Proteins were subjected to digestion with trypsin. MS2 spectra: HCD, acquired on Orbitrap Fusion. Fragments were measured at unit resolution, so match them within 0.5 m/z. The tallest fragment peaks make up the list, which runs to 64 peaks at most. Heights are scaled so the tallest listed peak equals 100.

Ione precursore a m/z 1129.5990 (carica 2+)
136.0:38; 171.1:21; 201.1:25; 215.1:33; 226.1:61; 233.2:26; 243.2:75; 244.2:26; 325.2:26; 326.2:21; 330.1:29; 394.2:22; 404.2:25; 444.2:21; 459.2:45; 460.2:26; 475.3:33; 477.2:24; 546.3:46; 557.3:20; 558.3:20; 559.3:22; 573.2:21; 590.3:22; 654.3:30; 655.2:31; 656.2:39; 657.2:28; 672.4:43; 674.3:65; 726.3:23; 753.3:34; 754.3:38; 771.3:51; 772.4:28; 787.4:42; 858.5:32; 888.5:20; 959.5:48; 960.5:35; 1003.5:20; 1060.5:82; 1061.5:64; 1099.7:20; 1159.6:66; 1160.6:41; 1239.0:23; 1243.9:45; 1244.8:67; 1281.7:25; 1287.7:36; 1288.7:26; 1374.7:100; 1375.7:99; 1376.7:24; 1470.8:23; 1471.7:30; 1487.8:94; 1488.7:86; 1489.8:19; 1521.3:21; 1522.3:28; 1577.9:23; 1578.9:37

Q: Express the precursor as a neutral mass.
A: From (m/z − 1.00728) × 2 we get 2257.183 Da.

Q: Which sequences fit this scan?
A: VSLEENVLSQVTAAIQTAQEK
How sure: 99%

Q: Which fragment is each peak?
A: 1374.7 is y13+, 1375.7 is y13+ isotope, 1487.8 is y14+, 1488.7 is y14+ isotope, 1060.5 is y10+, 1159.6 is y11+, 1061.5 is y10+ isotope, 771.3 is b7+, 959.5 is y9+, 672.4 is b6+, 1160.6 is y11+ isotope, 754.3 is b7-NH3+, 1287.7 is y12+, 960.5 is y9+ isotope, 753.3 is b7-H2O+, 475.3 is y4+, 655.2 is b6-NH3+, 654.3 is b6-H2O+, 772.4 is b7+ isotope, 1288.7 is y12+ isotope, 1281.7 is b12-H2O+, 404.2 is y3+, 1470.8 is y14-NH3+, 559.3 is y5-NH3+, 558.3 is b5+, 888.5 is y8+

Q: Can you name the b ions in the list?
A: b5, b6 and b7.

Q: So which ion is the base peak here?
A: Ion y13+ is the peak at m/z 1374.7: the last 13 residues (SQVTAAIQTAQEK), charge 1+.

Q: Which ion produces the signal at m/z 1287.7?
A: m/z 1287.7, ion y12+, the last 12 residues (QVTAAIQTAQEK), charge 1+.